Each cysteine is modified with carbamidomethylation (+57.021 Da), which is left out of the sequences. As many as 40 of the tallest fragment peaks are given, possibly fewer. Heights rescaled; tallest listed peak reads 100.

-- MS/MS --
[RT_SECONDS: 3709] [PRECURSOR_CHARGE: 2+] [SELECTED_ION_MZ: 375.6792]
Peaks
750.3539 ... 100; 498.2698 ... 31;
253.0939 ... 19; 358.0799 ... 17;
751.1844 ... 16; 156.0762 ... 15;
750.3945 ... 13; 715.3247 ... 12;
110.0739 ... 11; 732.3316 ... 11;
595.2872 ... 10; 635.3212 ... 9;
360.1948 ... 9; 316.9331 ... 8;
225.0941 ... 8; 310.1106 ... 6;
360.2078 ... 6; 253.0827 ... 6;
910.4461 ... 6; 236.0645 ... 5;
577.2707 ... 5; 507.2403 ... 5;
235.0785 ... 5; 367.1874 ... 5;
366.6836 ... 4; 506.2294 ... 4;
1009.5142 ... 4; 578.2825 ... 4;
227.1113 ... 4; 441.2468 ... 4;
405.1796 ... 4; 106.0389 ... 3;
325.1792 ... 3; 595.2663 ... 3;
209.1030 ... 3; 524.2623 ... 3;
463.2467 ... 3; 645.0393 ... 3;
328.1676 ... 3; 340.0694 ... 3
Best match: DHGLTAH
Estimated confidence: secure
Modifications: none
Elemental formula: C31H47N11O11
Calculated mass: 749.3457 Da
Precursor mass error: -2.4 ppm
Share of listed intensity explained: 60%
Observed mass: 749.344 Da
Residues the ladder does not order: none
What each peak is: 156.0762 y1; 227.1113 y2; 328.1676 y3; 441.2468 y4; 498.2698 y5; 635.3212 y6; 253.0939 b2; 310.1106 b3; 595.2872 b6; 209.1030 y2-H2O; 235.0785 b2-H2O; 506.2294 b5-H2O; 577.2707 b6-H2O; 225.0941 a2; 750.3539 precursor; 110.0739 Imm-H

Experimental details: Digestion: trypsin.